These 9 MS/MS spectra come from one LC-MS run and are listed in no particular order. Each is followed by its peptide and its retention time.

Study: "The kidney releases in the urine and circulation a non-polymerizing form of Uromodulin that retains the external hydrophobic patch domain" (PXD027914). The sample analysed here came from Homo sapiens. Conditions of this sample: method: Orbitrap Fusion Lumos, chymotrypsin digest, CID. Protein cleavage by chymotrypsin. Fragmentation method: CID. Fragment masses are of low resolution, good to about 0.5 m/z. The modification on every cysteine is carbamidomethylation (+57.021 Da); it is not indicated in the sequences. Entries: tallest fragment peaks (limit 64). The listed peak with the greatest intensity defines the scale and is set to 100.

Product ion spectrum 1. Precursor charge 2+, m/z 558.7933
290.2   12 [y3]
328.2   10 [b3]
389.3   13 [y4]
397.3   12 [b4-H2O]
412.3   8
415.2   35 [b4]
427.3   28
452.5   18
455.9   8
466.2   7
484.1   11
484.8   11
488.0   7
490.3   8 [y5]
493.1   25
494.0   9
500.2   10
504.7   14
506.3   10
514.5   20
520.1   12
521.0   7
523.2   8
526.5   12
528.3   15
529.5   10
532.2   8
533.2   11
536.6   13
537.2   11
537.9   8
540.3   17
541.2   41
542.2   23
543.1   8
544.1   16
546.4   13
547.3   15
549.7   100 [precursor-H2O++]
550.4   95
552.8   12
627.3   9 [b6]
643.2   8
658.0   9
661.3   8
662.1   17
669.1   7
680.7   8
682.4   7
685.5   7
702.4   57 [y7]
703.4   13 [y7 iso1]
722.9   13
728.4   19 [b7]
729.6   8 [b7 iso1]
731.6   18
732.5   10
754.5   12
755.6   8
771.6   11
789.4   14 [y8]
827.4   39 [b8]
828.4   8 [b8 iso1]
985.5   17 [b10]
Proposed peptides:
#1 VDISPDTVGTL (prob. 0.99)
Elution time: 88.1 minutes

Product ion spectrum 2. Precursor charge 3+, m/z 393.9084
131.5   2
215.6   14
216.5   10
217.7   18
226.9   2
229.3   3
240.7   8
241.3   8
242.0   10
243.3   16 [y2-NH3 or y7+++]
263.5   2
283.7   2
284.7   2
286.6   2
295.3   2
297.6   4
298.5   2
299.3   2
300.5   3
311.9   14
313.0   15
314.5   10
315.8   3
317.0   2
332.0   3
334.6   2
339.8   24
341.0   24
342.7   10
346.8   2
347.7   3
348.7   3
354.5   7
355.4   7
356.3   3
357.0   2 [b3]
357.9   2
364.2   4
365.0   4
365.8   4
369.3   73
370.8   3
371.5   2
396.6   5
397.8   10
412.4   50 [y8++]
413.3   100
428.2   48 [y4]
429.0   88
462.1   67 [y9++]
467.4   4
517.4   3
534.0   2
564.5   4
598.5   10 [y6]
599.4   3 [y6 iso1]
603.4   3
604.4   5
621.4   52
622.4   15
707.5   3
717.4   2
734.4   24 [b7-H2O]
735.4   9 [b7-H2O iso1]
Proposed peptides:
#1 EQVPKGLPAKL (prob. 0.99)
Elution time: 38.0 minutes

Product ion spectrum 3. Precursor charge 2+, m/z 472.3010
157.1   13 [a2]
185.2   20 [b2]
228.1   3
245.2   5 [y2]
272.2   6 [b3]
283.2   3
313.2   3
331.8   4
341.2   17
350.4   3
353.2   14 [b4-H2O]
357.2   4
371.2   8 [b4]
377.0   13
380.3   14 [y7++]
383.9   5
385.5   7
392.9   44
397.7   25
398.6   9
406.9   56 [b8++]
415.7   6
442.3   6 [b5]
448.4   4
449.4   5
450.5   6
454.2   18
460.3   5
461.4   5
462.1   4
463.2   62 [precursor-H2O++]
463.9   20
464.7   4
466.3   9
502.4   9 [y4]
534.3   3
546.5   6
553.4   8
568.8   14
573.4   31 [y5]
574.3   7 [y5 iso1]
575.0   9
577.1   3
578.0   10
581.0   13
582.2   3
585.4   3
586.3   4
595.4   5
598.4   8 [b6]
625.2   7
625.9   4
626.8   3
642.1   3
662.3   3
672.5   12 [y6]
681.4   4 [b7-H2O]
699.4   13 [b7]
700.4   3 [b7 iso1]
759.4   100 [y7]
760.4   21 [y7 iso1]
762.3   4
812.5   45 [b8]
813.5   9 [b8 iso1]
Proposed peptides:
#1 AISVARTLL (prob. 0.99)
Elution time: 57.7 minutes

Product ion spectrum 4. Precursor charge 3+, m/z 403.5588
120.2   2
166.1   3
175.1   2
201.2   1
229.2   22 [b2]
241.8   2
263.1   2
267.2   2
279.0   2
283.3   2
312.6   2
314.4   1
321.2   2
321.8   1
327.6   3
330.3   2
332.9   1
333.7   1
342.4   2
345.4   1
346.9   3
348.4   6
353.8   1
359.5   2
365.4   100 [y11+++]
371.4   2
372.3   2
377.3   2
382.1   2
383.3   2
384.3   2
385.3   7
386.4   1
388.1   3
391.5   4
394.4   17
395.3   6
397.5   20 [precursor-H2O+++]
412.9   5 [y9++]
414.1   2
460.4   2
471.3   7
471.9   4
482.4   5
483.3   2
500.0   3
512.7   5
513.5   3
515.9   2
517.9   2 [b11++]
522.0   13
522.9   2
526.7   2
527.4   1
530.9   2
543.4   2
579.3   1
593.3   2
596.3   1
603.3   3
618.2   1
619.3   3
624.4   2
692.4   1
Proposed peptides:
#1 DLRGPGGGPARR (prob. 0.99)
Elution time: 17.6 minutes

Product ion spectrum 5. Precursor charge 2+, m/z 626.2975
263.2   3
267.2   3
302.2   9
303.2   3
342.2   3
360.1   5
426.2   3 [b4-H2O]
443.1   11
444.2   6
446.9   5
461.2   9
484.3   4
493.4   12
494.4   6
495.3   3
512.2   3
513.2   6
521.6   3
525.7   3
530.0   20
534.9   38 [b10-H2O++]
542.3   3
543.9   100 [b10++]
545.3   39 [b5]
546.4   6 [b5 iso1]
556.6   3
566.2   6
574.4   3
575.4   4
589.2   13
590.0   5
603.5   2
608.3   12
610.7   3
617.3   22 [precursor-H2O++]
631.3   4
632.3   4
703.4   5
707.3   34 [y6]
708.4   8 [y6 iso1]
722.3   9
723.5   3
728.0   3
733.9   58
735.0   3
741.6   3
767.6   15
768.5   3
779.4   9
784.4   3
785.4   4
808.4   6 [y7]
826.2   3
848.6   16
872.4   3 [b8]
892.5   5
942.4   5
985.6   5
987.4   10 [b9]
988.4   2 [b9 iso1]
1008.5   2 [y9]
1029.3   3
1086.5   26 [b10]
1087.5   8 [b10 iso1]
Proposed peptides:
#1 SRSLTPDDDVF (prob. 0.99)
Elution time: 56.4 minutes

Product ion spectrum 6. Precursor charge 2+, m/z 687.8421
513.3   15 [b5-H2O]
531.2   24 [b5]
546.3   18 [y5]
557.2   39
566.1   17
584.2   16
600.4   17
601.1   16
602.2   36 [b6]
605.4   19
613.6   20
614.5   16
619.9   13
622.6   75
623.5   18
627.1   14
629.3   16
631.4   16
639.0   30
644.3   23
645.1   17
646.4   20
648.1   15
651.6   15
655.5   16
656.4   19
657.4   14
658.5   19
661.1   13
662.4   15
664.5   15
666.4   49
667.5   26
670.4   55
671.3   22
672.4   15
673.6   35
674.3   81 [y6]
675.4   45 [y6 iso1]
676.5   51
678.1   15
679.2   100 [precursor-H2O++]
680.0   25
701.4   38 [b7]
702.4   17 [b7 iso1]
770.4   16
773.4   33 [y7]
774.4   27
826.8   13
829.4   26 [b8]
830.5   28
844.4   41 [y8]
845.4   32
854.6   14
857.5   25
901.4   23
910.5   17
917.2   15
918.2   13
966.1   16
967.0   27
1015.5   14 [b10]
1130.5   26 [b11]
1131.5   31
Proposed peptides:
#1 SNLSEAVQDADLL (prob. 0.99)
Elution time: 112.1 minutes

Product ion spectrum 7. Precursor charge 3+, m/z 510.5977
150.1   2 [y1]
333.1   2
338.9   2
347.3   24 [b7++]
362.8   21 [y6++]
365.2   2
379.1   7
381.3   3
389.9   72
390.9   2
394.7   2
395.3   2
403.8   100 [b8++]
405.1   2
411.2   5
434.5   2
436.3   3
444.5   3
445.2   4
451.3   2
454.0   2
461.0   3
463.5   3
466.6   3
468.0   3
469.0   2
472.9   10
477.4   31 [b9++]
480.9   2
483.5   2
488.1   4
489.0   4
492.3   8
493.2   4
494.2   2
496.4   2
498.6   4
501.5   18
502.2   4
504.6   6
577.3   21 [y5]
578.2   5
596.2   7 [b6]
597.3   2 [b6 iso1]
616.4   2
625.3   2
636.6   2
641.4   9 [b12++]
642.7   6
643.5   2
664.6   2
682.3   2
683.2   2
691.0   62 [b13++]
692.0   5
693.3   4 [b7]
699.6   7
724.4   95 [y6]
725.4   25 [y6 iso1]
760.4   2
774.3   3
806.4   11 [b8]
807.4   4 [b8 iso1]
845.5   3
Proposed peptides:
#1 SHLSGNPIFAEKVM (prob. 0.99)
Elution time: 59.1 minutes

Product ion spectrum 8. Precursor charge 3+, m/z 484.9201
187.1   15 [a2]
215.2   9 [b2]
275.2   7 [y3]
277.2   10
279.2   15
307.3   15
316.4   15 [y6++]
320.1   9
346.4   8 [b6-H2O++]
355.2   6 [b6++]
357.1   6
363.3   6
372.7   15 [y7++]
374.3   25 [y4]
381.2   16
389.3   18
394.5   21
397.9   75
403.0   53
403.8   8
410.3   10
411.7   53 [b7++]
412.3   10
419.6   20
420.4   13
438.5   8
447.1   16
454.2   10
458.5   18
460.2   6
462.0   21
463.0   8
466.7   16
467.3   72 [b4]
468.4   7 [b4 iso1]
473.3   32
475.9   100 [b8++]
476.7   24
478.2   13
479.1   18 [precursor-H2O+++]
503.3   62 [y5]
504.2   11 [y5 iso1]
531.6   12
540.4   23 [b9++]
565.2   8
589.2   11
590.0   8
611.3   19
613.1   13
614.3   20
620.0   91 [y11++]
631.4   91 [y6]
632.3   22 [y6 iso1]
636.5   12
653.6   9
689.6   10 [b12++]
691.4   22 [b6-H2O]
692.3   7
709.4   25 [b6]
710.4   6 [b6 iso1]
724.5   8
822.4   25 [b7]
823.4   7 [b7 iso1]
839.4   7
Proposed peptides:
#1 TLDHNQLQEVKAG (prob. 0.99)
Elution time: 24.3 minutes

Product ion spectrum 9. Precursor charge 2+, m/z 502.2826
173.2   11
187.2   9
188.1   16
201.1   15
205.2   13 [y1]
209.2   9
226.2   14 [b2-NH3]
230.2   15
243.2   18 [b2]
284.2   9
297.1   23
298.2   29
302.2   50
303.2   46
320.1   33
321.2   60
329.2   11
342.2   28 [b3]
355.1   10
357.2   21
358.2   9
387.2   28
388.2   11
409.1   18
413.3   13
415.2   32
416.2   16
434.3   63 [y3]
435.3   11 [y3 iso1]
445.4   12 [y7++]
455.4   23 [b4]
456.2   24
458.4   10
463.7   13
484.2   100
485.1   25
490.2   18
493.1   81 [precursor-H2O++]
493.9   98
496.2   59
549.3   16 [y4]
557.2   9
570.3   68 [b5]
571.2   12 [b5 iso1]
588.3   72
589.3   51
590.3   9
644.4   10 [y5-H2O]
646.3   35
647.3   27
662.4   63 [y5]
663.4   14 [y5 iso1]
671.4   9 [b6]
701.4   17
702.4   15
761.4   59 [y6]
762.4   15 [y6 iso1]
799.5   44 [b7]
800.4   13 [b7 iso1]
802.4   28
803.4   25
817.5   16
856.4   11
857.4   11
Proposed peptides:
#1 NKVLDTKW (prob. 0.99)
Elution time: 26.7 minutes